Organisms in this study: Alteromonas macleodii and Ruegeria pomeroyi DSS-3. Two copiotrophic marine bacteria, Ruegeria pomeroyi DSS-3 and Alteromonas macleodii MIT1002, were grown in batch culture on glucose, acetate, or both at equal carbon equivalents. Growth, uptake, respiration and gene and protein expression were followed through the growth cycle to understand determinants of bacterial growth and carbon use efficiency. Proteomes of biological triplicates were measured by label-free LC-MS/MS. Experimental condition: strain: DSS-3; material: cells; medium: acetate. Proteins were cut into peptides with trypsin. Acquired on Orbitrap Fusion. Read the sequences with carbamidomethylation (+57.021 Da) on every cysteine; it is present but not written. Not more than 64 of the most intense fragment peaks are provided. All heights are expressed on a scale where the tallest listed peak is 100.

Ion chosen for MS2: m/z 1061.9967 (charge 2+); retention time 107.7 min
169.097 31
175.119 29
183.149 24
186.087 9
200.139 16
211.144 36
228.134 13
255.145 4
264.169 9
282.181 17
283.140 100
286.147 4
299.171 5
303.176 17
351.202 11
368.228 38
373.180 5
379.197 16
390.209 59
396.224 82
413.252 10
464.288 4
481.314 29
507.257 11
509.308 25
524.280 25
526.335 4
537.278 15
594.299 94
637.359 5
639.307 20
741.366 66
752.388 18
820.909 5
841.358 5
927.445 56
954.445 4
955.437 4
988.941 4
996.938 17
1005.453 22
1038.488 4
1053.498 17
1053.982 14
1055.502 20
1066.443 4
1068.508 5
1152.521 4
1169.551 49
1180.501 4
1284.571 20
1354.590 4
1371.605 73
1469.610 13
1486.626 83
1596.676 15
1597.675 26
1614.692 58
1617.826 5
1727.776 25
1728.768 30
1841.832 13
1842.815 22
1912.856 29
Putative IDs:
#1 IPANLQDSDNQWFGFSQR 99%
Elemental formula: C94H135N27O30
Monoisotopic mass: 2121.9868 Da
Precursor mass error: -3.8 ppm
Intensity explained: 90%
Bond coverage: 17 of 17
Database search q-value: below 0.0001
Observed mass: 2121.979 Da
Assignments:
mz,ion
169.097,int PA
175.119,y_1
183.149,a_2
186.087,int AN
200.139,int NL-CO
211.144,b_2
228.134,int NL
264.169,b_3-H2O
282.181,b_3
283.140,int PAN
286.147,y_2-NH3
299.171,int ANL
303.176,y_2
368.228,a_4
373.180,y_3-NH3
379.197,b_4-NH3
390.209,y_3
396.224,b_4
481.314,a_5
509.308,b_5
524.280,int PANLQ
537.278,y_4
594.299,y_5
639.307,int PANLQD
741.366,y_6
752.388,b_7
927.445,y_7
954.445,b_9
996.938,y_17-NH3++
1005.453,y_17++
1055.502,y_8
1152.521,y_9-NH3
1169.551,y_9
1284.571,y_10
1354.590,y_11-NH3
1371.605,y_11
1469.610,y_12-NH3
1486.626,y_12
1596.676,y_13-H2O
1597.675,y_13-NH3
1614.692,y_13
1727.776,y_14
1728.768,y_14 13C
1841.832,y_15
1912.856,y_16